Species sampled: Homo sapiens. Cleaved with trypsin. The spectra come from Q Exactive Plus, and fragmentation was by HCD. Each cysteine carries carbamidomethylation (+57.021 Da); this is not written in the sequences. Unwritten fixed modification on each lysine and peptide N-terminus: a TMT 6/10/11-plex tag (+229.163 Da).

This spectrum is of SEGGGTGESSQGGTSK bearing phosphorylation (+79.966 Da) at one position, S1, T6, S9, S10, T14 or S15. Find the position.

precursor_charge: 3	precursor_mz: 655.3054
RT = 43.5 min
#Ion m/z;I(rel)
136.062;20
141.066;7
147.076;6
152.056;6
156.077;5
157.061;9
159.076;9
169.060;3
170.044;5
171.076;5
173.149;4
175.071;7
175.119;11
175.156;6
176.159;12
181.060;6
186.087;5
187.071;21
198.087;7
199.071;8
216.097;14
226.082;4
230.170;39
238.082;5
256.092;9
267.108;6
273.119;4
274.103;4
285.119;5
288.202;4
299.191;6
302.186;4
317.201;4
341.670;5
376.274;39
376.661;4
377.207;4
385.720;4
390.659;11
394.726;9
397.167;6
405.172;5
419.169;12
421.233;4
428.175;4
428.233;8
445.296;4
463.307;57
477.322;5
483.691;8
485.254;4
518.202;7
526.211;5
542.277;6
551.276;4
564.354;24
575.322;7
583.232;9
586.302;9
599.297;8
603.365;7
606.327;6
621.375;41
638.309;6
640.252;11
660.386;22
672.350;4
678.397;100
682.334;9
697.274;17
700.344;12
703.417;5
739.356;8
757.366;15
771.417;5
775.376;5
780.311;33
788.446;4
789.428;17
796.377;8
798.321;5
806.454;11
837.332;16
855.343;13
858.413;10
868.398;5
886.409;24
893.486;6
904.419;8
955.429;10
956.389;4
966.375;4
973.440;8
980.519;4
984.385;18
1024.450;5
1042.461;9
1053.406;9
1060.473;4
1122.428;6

Modification at S1 explains b3 at 583.232, b4 at 640.252 and b5 at 697.274; modification at T6 does not. A fit to b5 at 697.274, b7 at 855.343 and b8 at 984.385 is obtained with S1 and not with S9. Take b5 at 697.274, b7 at 855.343 and b8 at 984.385: this evidence fits S1 and not S10. S(+79.97)EGGGTGESSQGGTSK, with S1 as the site.

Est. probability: 99%
Annotation: y5 (678.397); y2 (463.307); y4 (621.375); cleaved tag (230.170); y1 (376.274); b6-18 (780.311); y3 (564.354); b8-98 (886.409); y5-18 (660.386); internal-EG (187.071); b8 (984.385); b5 (697.274); y6-17 (789.428); b7-18 (837.332); b7-98 (757.366); internal-SQ (216.097); b7 (855.343); b6-98 (700.344); b4 (640.252); y6 (806.454); b9-18 (1053.406); y13-18^2 (682.334); y6-18^2 (394.726); b3 (583.232); internal-GT (159.076); internal-GES-18 (256.092); internal-SS-18 (157.061); b2-98 (428.233); b5-98 (599.297); b9-98 (973.440); internal-SS (175.071); y4-18 (603.365); internal-SQ-18 (198.087); internal-GT-18 (141.066); internal-SS-28 (147.076); b4-98 (542.277); b1 (397.167); y7 (893.486); b2 (526.211); b6 (798.321); internal-QG (186.087); b8-18 (966.375); internal-GES (274.103); b10-98 (1060.473); a8 (956.389); b3-98 (485.254); y4-18^2 (302.186); y2-18 (445.296); y6-18 (788.446); internal-SQG (273.119); y8 (980.519); internal-EG-18 (169.060)